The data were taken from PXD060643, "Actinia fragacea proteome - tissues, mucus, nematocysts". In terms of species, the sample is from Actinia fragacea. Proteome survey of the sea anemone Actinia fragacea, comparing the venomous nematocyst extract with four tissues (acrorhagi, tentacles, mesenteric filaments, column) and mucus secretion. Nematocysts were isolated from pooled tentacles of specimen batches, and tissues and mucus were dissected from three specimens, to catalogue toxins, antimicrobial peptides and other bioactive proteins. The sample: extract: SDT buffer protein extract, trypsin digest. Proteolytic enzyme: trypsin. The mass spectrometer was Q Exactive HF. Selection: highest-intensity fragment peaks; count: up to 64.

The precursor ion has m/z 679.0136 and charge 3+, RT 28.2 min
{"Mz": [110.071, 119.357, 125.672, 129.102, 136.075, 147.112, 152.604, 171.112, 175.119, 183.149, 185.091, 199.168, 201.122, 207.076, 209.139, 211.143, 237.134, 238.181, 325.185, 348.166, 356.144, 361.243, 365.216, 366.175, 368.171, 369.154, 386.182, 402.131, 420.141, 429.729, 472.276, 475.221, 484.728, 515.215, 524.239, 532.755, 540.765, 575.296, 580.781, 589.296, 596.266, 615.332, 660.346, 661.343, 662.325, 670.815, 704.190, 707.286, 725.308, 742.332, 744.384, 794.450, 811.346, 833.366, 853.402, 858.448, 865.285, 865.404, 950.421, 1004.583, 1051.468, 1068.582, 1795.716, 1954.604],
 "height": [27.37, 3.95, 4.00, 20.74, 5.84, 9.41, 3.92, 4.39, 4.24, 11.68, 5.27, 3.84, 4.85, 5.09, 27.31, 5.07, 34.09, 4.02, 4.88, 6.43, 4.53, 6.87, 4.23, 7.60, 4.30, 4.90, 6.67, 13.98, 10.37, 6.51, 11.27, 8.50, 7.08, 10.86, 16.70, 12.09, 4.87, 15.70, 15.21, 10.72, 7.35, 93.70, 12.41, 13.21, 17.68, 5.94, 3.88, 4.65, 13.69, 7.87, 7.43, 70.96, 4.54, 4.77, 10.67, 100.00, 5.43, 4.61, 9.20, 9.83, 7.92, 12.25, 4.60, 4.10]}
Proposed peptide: HVETEEKNPLPTPQM(ox)LR (99%)
Modified residues: oxidation on M15
Calculated monoisotopic mass: 2034.0204 Da
Matched intensity: 55%
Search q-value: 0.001
Precursor neutral mass: 2034.019 Da
Residues the ladder does not order: H1-V2, T4-E5, P11-T12, P13-L16
Peak labels: 858.448 (y7) | 794.450 (y7-CH4SO) | 237.134 (b2) | 110.071 (immonium H) | 209.139 (a2) | 524.239 (b9-NH3^2) | 580.781 (b10-NH3^2) | 725.308 (b6) | 660.346 (y5) | 1068.582 (y9) | 532.755 (b9^2) | 183.149 (internal PL-CO) | 589.296 (b10^2) | 853.402 (b7) | 1004.583 (y9-CH4SO) | 950.421 (b8-NH3) | 475.221 (b8-H2O^2) | 366.175 (b3) | 596.266 (b5) | 429.729 (y7^2) | 348.166 (b3-H2O) | 211.143 (internal PL) | 325.185 (internal NPL) | 865.404 (b15-H2O^2) | 175.119 (y1)